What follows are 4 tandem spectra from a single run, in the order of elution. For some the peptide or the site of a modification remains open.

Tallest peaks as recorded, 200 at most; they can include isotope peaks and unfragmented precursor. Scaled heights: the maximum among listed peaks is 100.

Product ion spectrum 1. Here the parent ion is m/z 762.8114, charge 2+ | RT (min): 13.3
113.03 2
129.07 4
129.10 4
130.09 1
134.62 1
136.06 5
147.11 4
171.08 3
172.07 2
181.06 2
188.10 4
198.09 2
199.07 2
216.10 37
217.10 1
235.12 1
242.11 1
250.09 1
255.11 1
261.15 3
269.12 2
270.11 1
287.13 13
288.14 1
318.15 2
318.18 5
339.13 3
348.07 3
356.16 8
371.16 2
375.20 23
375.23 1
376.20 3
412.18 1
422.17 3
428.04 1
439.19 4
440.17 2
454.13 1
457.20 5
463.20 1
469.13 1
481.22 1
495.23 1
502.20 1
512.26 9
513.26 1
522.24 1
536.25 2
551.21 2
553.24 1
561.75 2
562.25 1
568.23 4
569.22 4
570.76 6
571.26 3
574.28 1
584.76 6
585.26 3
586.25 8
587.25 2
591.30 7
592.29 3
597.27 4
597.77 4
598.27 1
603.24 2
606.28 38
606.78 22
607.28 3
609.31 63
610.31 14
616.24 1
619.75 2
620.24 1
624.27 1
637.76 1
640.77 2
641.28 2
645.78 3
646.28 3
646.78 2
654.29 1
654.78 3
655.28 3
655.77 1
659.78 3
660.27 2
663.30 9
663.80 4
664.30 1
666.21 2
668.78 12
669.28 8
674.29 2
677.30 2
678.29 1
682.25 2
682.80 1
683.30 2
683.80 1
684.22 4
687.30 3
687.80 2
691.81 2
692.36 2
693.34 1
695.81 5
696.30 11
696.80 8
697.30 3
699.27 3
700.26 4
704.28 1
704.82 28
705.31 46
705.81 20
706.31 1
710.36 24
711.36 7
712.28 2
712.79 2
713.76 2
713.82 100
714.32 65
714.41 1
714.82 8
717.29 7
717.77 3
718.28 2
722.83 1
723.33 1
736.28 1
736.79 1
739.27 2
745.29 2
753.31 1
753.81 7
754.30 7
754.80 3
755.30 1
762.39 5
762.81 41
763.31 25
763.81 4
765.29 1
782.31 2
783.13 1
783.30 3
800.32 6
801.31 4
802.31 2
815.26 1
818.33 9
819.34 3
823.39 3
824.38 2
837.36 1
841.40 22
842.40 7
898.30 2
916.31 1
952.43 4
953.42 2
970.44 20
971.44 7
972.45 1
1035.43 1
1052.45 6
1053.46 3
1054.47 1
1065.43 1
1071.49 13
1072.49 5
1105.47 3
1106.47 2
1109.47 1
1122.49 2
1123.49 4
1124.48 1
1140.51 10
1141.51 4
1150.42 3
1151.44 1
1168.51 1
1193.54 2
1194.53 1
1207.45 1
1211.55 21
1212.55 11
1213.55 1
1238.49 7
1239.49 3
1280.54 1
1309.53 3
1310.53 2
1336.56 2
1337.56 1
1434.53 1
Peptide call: TNAS[Phospho]TEMTPHGGNK
Probability correct: 99%
Other contenders: n/a
Formula: C57H94N19O26PS
Share of listed intensity explained: 69%
Annotated peaks:
y1-H2O: 129.10
y1-NH3: 130.09
y1: 147.11
GN internal: 172.07
a2: 188.10
b2-H2O: 198.09
b2-NH3: 199.07
b2: 216.10
b2 iso1: 217.10
PH internal: 235.12
y2: 261.15
b3-H2O: 269.12
b3-NH3: 270.11
b3: 287.13
b3 iso1: 288.14
y3: 318.18
b4-H3PO4: 356.16
y4: 375.20
y4 iso1: 376.20
b4: 454.13
b5-H3PO4: 457.20
PHGGN internal: 463.20
AS[Phospho]TE internal: 469.13
y5-NH3: 495.23
y5: 512.26
y5 iso1: 513.26
y10++: 536.25
y11-H3PO4++: 570.76
y11-H3PO4++ iso1: 571.26
b6-H3PO4: 586.25
b6-H3PO4 iso1: 587.25
y6-NH3: 592.29
y12-H3PO4++: 606.28
y12-H3PO4++ iso1: 606.78
y12-H3PO4++ iso2: 607.28
y6: 609.31
y6 iso1: 610.31
y11++: 619.75
y11++ iso1: 620.24
b13-H3PO4++: 640.77
y13-H3PO4++: 663.30
y13-H3PO4++ iso1: 663.80
y13-H3PO4++ iso2: 664.30
b6-H2O: 666.21
b6: 684.22
y7: 710.36
y7 iso1: 711.36
y13++: 712.28
y13++ iso1: 712.79
parent-H3PO4++: 713.82
parent-H3PO4++ iso1: 714.32
parent-H3PO4++ iso2: 714.82
b7-H3PO4: 717.29
b7-H3PO4 iso1: 718.28
parent-H2O++: 753.81
parent-NH3++: 754.30
parent-NH3++ iso1: 754.80
parent-NH3++ iso2: 755.30
parent++: 762.81
parent++ iso1: 763.31
parent++ iso2: 763.81
b7: 815.26
b8-H3PO4: 818.33
b8-H3PO4 iso1: 819.34
y8-H2O: 823.39
y8: 841.40
y8 iso1: 842.40
b8-H2O: 898.30
b8: 916.31
y9-H2O: 952.43
y9: 970.44
y9 iso1: 971.44
y9 iso2: 972.45
b10-H3PO4: 1052.45
y10: 1071.49
y10 iso1: 1072.49
b11-H3PO4: 1109.47
y11-H3PO4: 1140.51
y11-H3PO4 iso1: 1141.51
b10: 1150.42
b11: 1207.45
y12-H3PO4: 1211.55
y12-H3PO4 iso1: 1212.55
y12-H3PO4 iso2: 1213.55
y11: 1238.49
y11 iso1: 1239.49
b13-H3PO4: 1280.54
y12: 1309.53
y12 iso1: 1310.53

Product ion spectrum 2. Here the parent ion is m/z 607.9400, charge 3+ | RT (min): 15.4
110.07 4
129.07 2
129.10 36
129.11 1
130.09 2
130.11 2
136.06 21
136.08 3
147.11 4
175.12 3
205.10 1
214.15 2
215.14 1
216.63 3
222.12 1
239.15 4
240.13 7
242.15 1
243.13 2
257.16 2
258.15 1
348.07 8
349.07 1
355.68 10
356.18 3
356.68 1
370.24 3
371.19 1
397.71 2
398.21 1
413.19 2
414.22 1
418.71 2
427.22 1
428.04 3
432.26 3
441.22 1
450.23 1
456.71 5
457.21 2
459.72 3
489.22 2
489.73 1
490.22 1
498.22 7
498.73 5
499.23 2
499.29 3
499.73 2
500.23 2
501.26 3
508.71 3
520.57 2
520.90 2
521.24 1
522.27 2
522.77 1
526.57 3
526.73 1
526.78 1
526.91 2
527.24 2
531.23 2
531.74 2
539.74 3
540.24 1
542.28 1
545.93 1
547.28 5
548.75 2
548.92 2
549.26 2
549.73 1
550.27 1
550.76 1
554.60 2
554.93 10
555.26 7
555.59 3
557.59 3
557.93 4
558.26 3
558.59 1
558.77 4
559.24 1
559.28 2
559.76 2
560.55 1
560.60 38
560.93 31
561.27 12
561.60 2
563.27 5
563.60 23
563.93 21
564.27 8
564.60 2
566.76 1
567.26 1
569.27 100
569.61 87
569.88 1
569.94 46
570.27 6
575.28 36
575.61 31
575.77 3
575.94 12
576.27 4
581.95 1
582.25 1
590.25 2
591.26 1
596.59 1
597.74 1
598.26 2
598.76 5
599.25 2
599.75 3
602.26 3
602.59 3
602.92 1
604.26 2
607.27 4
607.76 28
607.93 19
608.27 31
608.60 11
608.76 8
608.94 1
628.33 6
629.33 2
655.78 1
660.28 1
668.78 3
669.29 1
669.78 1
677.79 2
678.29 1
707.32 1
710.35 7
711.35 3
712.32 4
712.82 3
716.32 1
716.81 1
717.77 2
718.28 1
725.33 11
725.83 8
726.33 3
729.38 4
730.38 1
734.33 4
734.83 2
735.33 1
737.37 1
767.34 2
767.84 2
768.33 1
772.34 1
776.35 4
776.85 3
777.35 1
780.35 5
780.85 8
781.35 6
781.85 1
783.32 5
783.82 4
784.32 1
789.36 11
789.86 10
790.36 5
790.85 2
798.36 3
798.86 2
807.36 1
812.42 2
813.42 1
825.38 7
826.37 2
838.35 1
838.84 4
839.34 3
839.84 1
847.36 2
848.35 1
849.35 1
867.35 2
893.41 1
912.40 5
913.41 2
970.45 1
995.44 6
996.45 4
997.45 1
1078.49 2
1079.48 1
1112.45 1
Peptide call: KQIEETT[Phospho]SDYDREK
Probability correct: 98%
Other contenders: n/a
Formula: C72H117N20O33P
Share of listed intensity explained: 36%
Annotated peaks:
y1-H2O: 129.10
y1-NH3: 130.09
y1-H2O iso1: 130.11
Imm-Y: 136.08
y1: 147.11
y3++: 216.63
b2-H2O: 239.15
b2-NH3: 240.13
b2: 257.16
y2-H2O: 258.15
y5++: 355.68
y5++ iso1: 356.18
y5++ iso2: 356.68
b3: 370.24
QIE internal: 371.19
y6++: 413.19
y3: 432.26
b8-H3PO4++: 450.23
y7++: 456.71
y7++ iso1: 457.21
y8-H3PO4++: 498.22
y8-H3PO4++ iso1: 498.73
y8-H3PO4++ iso2: 499.23
b4: 499.29
QIEE internal: 500.23
y4: 547.28
y9-H3PO4++: 548.75
parent-H3PO4+++: 575.28
parent-H3PO4+++ iso1: 575.61
parent-H3PO4+++ iso2: 575.94
y9++: 597.74
parent-NH3+++: 602.26
parent-NH3+++ iso1: 602.59
parent-NH3+++ iso2: 602.92
parent+++: 607.93
parent+++ iso1: 608.27
parent+++ iso2: 608.60
parent+++ iso3: 608.94
b5: 628.33
b5 iso1: 629.33
y11-H3PO4++: 677.79
y11-H3PO4++ iso1: 678.29
y5: 710.35
y5 iso1: 711.35
y11-H2O++: 717.77
y11-H2O++ iso1: 718.28
b6: 729.38
b6 iso1: 730.38
y12-H3PO4++: 734.33
y12-H3PO4++ iso1: 734.83
y12-H3PO4++ iso2: 735.33
y12++: 783.32
y12++ iso1: 783.82
y12++ iso2: 784.32
b13-H3PO4++: 789.36
b13-H3PO4++ iso1: 789.86
b13-H3PO4++ iso2: 790.36
b13-H3PO4++ iso3: 790.85
y13-H3PO4++: 798.36
y13-H3PO4++ iso1: 798.86
y6-H2O: 807.36
b7-H3PO4: 812.42
b7-H3PO4 iso1: 813.42
y6: 825.38
y6 iso1: 826.37
b13++: 838.35
y13-NH3++: 838.84
y13-NH3++ iso1: 839.34
y13-NH3++ iso2: 839.84
y13++: 847.36
y7: 912.40
y7 iso1: 913.41
y8-H3PO4: 995.44
y8-H3PO4 iso1: 996.45
y8-H3PO4 iso2: 997.45
b9: 1112.45

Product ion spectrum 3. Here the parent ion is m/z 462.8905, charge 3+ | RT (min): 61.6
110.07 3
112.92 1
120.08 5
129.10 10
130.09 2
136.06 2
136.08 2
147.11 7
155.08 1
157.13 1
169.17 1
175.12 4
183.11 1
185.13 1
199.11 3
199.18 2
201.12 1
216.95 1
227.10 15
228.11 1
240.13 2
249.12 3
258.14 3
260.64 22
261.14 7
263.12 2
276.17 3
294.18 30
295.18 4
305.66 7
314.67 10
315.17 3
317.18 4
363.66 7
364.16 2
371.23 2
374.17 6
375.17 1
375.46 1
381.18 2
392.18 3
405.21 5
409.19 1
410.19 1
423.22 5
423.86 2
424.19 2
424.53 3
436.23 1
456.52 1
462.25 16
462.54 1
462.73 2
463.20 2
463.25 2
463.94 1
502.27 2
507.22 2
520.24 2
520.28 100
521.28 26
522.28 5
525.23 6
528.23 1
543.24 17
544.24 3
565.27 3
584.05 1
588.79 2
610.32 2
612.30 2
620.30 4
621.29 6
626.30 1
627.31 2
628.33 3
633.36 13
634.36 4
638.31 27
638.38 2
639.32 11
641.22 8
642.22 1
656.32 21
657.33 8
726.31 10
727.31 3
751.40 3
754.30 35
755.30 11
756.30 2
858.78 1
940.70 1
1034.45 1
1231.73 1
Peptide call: KES[Phospho]SEIIPEFK
Probability correct: 55%
Other contenders: KESS[Phospho]EIIPEFK (45%)
Annotated peaks (first sequence):
Imm-F: 120.08
y1-H2O: 129.10
y1-NH3: 130.09
y1: 147.11
PE-CO internal: 199.11
PE internal: 227.10
PE internal iso1: 228.11
b2-H2O: 240.13
b2: 258.14
y4++: 260.64
y4++ iso1: 261.14
y2-H2O: 276.17
y2: 294.18
y2 iso1: 295.18
y5++: 317.18
PEF internal: 374.17
PEF internal iso1: 375.17
y3-H2O: 405.21
y3: 423.22
y4-H2O: 502.27
y4: 520.28
y4 iso1: 521.28
y4 iso2: 522.28
b5-H3PO4: 543.24
b5-H3PO4 iso1: 544.24
y5: 633.36
y5 iso1: 634.36
b5: 641.22
b5 iso1: 642.22
b6-H3PO4: 656.32
b6-H3PO4 iso1: 657.33
a6: 726.31
a6 iso1: 727.31
b6: 754.30
b6 iso1: 755.30
b6 iso2: 756.30

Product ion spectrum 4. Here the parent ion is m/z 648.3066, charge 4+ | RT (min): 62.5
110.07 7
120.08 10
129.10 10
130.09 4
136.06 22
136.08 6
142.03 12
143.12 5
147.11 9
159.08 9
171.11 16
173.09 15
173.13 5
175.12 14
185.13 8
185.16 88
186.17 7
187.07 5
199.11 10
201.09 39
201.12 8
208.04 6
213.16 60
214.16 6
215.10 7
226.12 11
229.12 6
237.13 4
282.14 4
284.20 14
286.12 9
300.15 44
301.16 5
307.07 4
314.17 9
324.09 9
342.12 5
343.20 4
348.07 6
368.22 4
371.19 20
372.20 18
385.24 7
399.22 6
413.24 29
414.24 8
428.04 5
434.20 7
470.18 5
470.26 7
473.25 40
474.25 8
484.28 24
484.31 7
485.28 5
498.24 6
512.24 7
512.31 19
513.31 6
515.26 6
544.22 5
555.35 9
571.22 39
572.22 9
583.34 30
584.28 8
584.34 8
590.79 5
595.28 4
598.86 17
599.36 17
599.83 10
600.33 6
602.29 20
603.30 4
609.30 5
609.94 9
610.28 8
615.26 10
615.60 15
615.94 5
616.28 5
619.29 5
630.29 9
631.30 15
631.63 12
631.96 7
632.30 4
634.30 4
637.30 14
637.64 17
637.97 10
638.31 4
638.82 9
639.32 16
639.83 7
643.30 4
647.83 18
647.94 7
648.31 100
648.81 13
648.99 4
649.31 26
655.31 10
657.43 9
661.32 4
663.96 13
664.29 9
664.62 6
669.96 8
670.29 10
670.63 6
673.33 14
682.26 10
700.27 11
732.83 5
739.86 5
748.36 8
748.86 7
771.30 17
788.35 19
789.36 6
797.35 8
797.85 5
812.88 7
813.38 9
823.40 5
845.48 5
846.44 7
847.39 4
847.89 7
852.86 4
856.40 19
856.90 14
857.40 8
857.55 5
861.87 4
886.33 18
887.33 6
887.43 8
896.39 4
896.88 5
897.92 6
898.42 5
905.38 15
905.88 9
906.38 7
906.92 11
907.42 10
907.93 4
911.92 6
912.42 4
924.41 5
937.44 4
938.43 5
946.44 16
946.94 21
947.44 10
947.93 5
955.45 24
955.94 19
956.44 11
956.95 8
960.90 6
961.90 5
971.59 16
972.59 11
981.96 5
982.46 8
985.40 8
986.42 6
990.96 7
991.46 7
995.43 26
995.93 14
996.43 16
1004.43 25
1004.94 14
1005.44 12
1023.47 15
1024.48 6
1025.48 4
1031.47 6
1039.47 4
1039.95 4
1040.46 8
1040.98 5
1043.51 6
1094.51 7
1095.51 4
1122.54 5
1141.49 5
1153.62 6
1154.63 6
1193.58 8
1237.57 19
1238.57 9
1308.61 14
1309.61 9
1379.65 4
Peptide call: VLAEVAPTSEEVSHGVVDAETQS[Phospho]R
Probability correct: 90%
Other contenders: VLAEVAPTSEEVSHGVVDAET[Phospho]QSR (10%)
Formula: C105H173N30O44P
Share of listed intensity explained: 52%
Annotated peaks (first sequence):
Imm-H: 110.07
VA-CO internal: 143.12
DA-CO internal: 159.08
VA internal: 171.11
AE-CO internal: 173.09
y1: 175.12
LA internal: 185.13
a2: 185.16
a2 iso1: 186.17
DA internal: 187.07
PT internal: 199.11
AE internal: 201.09
EV-CO internal: 201.12
b2: 213.16
b2 iso1: 214.16
VD internal: 215.10
EV internal: 229.12
y4-H3PO4++: 237.13
AEV-H2O internal: 282.14
b3: 284.20
y4++: 286.12
AEV internal: 300.15
AEV internal iso1: 301.16
LAE internal: 314.17
y2: 342.12
AEVA internal: 371.19
a4: 385.24
b4: 413.24
b4 iso1: 414.24
y3: 470.18
y4-H3PO4: 473.25
y4-H3PO4 iso1: 474.25
a5: 484.31
b5: 512.31
b5 iso1: 513.31
PTSEE internal: 544.22
a6: 555.35
y4: 571.22
y4 iso1: 572.22
b6: 583.34
y11-H3PO4++: 590.79
y5-H3PO4: 602.29
y5-H3PO4 iso1: 603.30
y12-H3PO4++: 634.30
y18+++: 669.96
y18+++ iso1: 670.29
y18+++ iso2: 670.63
y6-H3PO4: 673.33
y5-H2O: 682.26
y5: 700.27
y13++: 732.83
y14-H3PO4++: 748.36
y14-H3PO4++ iso1: 748.86
y6: 771.30
y7-H3PO4: 788.35
y7-H3PO4 iso1: 789.36
y14++: 797.35
y14++ iso1: 797.85
y15-H3PO4++: 812.88
y15-H3PO4++ iso1: 813.38
y15-H2O++: 852.86
y16-H3PO4++: 856.40
y16-H3PO4++ iso1: 856.90
y16-H3PO4++ iso2: 857.40
y15++: 861.87
y7: 886.33
y7 iso1: 887.33
y16-H2O++: 896.39
y16-H2O++ iso1: 896.88
y16++: 905.38
y16++ iso1: 905.88
y16++ iso2: 906.38
y17-H3PO4++: 906.92
y17-H3PO4++ iso1: 907.42
y17-H3PO4++ iso2: 907.93
y18-H3PO4++: 955.45
y8: 985.40
y19-H3PO4++: 990.96
y19-H3PO4++ iso1: 991.46
y18-H2O++: 995.43
y18-H2O++ iso1: 995.93
y18-H2O++ iso2: 996.43
y18++: 1004.43
y18++ iso1: 1004.94
y18++ iso2: 1005.44
y19++: 1039.95
y19++ iso1: 1040.46
y10-H3PO4: 1043.51
y10: 1141.49

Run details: The sample material stems from Pseudomonas aeruginosa PAO1. Sample conditions: strain: PAO1; genotype: overexpression of pfkA-pfkB-pfpC (KKP) from pHERD20T; treatment: L-arabinose induction; medium: LB with ampicillin. Digest: trypsin. The spectra come from Q Exactive HF, and fragmentation was by HCD.